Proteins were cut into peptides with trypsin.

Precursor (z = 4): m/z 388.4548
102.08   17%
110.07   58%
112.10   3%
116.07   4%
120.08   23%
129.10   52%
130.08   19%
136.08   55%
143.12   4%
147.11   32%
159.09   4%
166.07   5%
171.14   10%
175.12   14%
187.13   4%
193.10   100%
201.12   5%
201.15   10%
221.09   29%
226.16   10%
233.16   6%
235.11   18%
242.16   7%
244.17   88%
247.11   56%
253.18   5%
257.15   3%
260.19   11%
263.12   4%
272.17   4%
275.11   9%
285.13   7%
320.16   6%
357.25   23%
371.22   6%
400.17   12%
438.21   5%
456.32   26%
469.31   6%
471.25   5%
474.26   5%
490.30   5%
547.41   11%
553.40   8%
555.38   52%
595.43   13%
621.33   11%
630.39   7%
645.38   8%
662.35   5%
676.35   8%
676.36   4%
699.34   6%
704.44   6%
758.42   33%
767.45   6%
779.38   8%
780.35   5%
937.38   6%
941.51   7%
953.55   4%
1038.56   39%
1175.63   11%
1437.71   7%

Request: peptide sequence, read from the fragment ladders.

The 4+ precursor ion, m/z 388.4548, has neutral mass 1549.790 Da.

We read the y series from the C-terminus, starting from water plus a proton (19.018):
y1 147.11: +128.09 = K
y2 260.19: +113.08 = L/I
y 630.39: +370.20 = unidentified residues
y 767.45: +137.06 = H
y 941.51: +174.06 = a gap that may be A + C, or S + S (this step gives no order)
y 1038.56: +97.05 = P
y 1175.63: +137.07 = H
y 1437.71: +262.08 = a gap that may be D + F, or D + M(+15.99), or M + M (this step gives no order)
From the final y ion to the whole peptide (MH+): 113.09 = L/I

Sequence with mass gaps: L(262.08 Da)HP(174.06 Da)H(370.20 Da)LK. L = Leu or Ile.

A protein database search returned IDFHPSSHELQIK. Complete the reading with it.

262.08 = DF (calculated 262.095)
174.06 = SS (calculated 174.064)
370.20 = ELQ (calculated 370.185)
Total: 1549.789 Da calculated, 1549.790 Da from the precursor.

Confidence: 99%
Ions assigned: immonium H at 110.07, immonium F at 120.08, y1 at 147.11, a2 at 201.12, y2 at 260.19, int DFH at 400.17, y8++ at 471.25, y5 at 630.39, y6 at 767.45, y8 at 941.51, y9 at 1038.56, y10 at 1175.63, y12 at 1437.71